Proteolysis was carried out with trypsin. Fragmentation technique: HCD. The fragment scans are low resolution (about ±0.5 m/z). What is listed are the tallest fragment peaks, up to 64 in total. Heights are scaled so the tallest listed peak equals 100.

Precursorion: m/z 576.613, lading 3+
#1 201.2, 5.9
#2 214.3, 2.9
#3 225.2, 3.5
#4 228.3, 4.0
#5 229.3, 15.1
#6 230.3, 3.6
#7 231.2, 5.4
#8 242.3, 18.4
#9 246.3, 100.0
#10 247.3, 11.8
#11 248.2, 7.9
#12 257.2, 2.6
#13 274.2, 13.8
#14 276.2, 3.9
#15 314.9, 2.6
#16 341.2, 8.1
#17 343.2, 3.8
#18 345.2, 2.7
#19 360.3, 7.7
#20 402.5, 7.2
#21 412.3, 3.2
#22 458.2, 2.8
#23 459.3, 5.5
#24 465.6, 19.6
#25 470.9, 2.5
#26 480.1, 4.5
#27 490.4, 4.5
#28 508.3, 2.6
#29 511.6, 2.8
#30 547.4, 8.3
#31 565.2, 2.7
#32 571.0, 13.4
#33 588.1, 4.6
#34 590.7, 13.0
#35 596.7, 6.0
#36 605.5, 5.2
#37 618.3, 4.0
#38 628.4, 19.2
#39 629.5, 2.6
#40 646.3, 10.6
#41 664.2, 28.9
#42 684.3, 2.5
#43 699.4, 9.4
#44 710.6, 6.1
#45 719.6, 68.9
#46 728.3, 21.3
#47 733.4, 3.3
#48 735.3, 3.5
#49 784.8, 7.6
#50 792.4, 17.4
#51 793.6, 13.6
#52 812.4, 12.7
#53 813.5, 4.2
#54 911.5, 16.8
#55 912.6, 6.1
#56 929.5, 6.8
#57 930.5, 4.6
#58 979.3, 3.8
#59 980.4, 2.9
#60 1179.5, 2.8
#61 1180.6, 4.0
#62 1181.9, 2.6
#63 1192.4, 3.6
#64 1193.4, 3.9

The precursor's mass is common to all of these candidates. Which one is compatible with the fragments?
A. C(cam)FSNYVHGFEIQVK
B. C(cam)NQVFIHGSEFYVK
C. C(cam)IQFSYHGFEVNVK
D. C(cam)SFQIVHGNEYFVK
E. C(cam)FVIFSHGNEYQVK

Choose C, C(cam)IQFSYHGFEVNVK. How many b and y ions does each candidate match? 3 for A, 3 for B, 18 for C, 7 for D and 4 for E.

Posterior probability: 99%
Matched peaks: y2-H2O = 228.3, y2-NH3 = 229.3, y2 = 246.3, b2 = 274.2, y3 = 360.3, y4 = 459.3, y8++ = 465.6, y10++ = 590.7, y11++ = 664.2, y12++ = 728.3, y7 = 792.4, y8-H2O = 911.5, y8-H2O M+1 = 912.6, y8 = 929.5, y8 M+1 = 930.5, y10 = 1179.5